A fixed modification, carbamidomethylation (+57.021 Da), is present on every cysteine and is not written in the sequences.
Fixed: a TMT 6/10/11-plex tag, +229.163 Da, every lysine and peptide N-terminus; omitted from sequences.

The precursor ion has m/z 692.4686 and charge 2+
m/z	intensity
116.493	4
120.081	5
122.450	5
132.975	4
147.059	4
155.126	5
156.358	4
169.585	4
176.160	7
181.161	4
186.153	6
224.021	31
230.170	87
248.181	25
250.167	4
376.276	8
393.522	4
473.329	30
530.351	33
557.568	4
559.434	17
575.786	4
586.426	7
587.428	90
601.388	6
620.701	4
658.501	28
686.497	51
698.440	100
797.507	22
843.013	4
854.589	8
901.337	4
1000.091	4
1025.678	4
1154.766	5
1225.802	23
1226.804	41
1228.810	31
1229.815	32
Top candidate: KVPAGPK, 99%
Modified residues: only the fixed ones; Elemental formula: C56[13C]12H117N12[15N]3O14; Error: +0.6 ppm; Intensity explained: 63%; Taxon: Mus musculus; Neutral mass: 1382.923 Da
Fragment ions: {"whole tag": 230.170, "y1": 376.276, "y2": 473.329, "y3": 530.351, "a1": 559.434, "b1": 587.428, "y4": 601.388, "a2": 658.501, "b2": 686.497, "y5": 698.440, "y6": 797.507, "b4": 854.589}

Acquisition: Material from Mus musculus was analysed. Experimental condition: strain: C57BL/6J; material: heart left ventricle. The protease used was trypsin. Note that the data were acquired on Q Exactive with HCD fragmentation.